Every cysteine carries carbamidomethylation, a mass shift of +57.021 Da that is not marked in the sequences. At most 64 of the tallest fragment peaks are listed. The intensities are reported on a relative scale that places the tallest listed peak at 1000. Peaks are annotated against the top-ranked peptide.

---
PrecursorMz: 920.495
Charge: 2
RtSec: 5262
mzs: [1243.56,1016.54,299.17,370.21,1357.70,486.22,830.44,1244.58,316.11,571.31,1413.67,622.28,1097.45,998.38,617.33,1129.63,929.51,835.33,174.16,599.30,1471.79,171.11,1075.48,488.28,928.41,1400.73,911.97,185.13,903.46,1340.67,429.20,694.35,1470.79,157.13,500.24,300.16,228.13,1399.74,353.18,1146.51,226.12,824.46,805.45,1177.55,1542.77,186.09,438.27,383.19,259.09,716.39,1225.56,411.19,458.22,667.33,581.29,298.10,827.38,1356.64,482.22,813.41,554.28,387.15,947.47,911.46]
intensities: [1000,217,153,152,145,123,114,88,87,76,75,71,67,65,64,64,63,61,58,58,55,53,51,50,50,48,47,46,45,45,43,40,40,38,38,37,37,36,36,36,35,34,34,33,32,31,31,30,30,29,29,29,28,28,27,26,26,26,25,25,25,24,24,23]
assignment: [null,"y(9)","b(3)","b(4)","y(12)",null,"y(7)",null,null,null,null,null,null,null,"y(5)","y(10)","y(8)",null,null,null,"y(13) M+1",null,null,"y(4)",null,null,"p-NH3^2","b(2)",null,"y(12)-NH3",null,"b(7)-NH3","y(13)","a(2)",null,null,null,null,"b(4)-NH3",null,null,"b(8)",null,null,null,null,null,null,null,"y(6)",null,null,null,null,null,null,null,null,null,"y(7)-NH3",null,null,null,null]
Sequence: ALNALNNLSVNVENQVK
Conf.: 99%
Elemental formula: C78H134N24O27
Cleavages seen: 11 of 16
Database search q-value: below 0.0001
Precursor neutral mass: 1838.975 Da
Probably co-isolated: AVEEGIPAFTCEEYVK [z=2] - 171.11 = b(2); 300.16 = b(3); 429.20 = b(4); 486.22 = b(5); 599.30 = b(6); 1075.48 = y(8); 1146.51 = y(9); 1243.56 = y(10); 1356.64 = y(11); 1413.67 = y(12)

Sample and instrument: In terms of species, the sample is from Cricetulus griseus. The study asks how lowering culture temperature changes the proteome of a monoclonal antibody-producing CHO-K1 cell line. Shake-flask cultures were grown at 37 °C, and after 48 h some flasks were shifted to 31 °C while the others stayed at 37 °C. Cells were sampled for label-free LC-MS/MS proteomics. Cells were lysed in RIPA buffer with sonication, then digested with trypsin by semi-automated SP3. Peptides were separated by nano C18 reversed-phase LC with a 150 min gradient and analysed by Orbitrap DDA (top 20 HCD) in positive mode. Sample conditions: strain: CHO-K1 (monoclonal antibody producing); material: cells; medium: SFM-II; treatment: temperature shift to 31 °C. Digestion protease: trypsin. MS/MS on Orbitrap Eclipse, fragmentation by HCD.